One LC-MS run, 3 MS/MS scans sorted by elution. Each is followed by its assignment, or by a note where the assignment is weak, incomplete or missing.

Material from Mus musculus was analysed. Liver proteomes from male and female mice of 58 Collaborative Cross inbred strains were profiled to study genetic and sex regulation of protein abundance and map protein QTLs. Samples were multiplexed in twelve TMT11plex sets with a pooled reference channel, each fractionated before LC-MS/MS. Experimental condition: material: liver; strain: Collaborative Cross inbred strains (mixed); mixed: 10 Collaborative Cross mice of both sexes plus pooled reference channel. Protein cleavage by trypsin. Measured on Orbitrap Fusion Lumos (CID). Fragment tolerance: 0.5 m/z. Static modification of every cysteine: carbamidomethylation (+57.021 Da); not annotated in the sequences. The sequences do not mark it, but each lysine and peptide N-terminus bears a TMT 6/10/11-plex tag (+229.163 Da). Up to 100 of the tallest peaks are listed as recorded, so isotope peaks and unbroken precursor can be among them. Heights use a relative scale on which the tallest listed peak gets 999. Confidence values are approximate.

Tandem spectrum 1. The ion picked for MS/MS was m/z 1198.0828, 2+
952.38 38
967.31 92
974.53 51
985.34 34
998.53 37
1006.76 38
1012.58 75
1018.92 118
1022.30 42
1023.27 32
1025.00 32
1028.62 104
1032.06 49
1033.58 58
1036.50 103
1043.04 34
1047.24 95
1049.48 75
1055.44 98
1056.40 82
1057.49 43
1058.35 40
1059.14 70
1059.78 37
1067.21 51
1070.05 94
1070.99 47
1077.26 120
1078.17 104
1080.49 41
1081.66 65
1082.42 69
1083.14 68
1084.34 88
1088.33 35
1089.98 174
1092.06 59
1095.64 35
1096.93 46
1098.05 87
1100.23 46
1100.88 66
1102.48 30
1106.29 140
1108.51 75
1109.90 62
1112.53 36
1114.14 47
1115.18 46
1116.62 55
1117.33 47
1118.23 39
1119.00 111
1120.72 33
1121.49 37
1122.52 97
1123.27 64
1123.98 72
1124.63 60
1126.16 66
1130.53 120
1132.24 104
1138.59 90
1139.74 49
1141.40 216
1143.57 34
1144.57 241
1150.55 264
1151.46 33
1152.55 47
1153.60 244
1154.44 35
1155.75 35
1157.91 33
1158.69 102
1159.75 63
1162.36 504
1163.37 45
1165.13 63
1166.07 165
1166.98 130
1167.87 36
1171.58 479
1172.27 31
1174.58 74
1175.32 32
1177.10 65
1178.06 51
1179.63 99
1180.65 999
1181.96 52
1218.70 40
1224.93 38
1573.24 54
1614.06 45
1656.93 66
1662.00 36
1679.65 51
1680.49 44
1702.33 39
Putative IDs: unassigned
Observed mass: 2394.151 Da

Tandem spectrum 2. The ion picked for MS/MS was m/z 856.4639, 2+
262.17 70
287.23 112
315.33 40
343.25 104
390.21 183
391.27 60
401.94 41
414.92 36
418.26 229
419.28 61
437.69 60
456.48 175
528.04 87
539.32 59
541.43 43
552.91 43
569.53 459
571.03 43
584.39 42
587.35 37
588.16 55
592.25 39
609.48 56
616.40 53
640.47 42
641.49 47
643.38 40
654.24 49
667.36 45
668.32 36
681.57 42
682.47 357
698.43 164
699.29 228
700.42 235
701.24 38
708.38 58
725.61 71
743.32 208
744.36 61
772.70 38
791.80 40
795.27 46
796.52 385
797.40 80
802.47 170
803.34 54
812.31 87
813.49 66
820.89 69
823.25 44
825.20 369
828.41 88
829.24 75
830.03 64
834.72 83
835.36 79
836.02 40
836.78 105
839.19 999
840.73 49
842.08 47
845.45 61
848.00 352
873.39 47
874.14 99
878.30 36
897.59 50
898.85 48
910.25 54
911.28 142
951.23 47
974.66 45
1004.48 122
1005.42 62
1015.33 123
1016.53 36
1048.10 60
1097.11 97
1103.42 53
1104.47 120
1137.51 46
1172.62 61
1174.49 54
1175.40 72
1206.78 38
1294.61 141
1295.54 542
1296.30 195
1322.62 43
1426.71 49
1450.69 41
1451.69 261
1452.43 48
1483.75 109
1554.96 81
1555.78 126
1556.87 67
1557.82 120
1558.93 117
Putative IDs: no peptide assigned
Observed mass: 1710.913 Da

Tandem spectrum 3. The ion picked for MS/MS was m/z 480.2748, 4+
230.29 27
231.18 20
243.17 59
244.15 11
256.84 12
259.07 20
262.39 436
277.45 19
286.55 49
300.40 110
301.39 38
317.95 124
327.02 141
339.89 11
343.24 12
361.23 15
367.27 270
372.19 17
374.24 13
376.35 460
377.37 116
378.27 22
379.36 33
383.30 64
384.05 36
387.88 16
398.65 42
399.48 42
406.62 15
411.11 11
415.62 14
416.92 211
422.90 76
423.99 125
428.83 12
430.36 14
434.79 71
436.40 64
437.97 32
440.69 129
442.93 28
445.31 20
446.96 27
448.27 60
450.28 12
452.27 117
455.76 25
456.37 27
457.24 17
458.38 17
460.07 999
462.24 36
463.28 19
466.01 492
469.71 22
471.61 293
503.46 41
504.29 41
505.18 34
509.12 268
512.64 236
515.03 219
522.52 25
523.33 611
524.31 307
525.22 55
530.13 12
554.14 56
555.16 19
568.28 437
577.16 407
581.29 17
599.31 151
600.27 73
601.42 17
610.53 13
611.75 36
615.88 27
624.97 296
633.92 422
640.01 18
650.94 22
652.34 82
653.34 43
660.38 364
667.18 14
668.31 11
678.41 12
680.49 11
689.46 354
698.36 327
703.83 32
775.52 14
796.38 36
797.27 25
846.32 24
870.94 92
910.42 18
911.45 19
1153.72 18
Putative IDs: no peptide assigned
Observed mass: 1917.070 Da